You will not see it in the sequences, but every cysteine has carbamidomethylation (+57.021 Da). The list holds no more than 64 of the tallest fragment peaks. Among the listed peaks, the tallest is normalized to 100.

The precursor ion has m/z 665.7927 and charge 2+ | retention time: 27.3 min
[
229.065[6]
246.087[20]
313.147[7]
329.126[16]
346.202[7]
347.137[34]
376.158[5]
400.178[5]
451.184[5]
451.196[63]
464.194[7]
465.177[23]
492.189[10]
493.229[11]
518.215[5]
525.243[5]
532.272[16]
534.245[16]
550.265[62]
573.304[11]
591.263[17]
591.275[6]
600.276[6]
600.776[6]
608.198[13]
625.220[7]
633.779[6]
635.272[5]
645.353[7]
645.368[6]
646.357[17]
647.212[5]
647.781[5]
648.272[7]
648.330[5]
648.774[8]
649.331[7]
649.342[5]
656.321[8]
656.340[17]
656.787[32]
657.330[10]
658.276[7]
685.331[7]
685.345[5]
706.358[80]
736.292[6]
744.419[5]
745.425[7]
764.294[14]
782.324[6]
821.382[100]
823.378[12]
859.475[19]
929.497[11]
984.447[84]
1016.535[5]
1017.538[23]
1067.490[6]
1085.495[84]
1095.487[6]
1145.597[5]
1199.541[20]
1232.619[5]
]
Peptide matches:
#1 MNTYDGVVGSCK: 99%
Theoretical neutral mass: 1329.5693 Da; Precursor error: +1.1 ppm; Explained intensity: 67%; Backbone bonds with an ion: 8 of 11; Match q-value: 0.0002; Protein: Crotonobetainyl-CoA reductase (NEF87_001191, A0ABY6HN16); Location: 91-102; Organism: Candidatus Lokiarchaeum
What each peak is: b2-17 229.065, b2 246.087, b3-18 329.126, b3 347.137, y3-18 376.158, y4 451.196, b4-18 492.189, y10-18^2 534.245, y5 550.265, y11-18^2 591.263, y11^2 600.276, y11^2 M+1 600.776, b5-17 608.198, b5 625.220, y6 649.331, parent-18^2 656.787, y7 706.358, b7-17 764.294, y8 821.382, y9 984.447, y10-18 1067.490, y10 1085.495, y11 1199.541

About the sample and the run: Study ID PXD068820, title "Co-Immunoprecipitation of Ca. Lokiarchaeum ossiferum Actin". Derived from Candidatus Lokiarchaeum ossiferum. Conditions of this sample: material: formaldehyde-crosslinked cell lysate; treatment: anti-Lokiactin antibody pull-down; extract: immunoprecipitation, on-bead digest. Cleaved with trypsin. These spectra were measured on timsTOF HT.